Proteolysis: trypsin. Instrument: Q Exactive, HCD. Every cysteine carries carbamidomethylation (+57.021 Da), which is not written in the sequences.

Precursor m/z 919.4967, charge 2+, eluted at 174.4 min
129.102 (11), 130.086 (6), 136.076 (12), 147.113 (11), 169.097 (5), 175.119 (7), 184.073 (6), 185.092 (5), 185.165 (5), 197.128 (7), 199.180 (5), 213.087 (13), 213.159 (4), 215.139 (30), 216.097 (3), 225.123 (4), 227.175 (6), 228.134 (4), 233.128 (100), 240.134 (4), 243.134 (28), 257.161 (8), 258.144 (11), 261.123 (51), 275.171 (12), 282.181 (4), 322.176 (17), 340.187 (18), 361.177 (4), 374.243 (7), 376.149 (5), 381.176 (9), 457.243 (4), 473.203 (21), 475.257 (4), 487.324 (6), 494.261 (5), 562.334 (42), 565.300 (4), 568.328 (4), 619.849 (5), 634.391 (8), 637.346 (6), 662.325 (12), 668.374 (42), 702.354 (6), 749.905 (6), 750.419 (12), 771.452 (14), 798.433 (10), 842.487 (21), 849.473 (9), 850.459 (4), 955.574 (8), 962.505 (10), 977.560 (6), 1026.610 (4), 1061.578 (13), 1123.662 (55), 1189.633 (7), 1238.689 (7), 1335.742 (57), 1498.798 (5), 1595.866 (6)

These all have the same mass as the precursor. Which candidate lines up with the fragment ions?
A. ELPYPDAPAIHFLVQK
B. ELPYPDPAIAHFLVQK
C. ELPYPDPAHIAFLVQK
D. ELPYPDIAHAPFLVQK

B, sequence ELPYPDPAIAHFLVQK. Matches (b and y ions) = 19 for A, 21 for B, 19 for C and 17 for D.

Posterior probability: 0.99
Annotated peaks: 147.113: y1 +K, 275.171: y2 +Q, 374.243: y3 +V, 487.324: y4 +L, 634.391: y5 +F, 771.452: y6 +H, 842.487: y7 +A, 955.574: y8 +I, 1026.610: y9 +A, 1123.662: y10 +P, 562.334: y10 2+, 1238.689: y11 +D, 619.849: y11 2+, 1335.742: y12 +P, 668.374: y12 2+, 1498.798: y13 +Y, 749.905: y13 2+, 1595.866: y14 +P, 798.433: y14 2+, 243.134: b2 +EL, 340.187: b3 +P, 129.102: y1-H2O, 130.086: y1-NH3, 257.161: y2-H2O, 258.144: y2-NH3, 225.123: b2-H2O, 322.176: b3-H2O, 215.139: a2, 169.097: int(PA), 185.092: int(PD-CO), 185.165: int(LV-CO), 213.087: int(PD), 213.159: int(LV), 228.134: int(VQ), 233.128: int(PY-CO), 261.123: int(PY), 282.181: int(PAI), 376.149: int(YPD), 381.176: int(PDPA), 473.203: int(PYPD), 494.261: int(PDPAI), 565.300: int(PDPAIA), 637.346: int(PAIAHF), 136.076: imm Y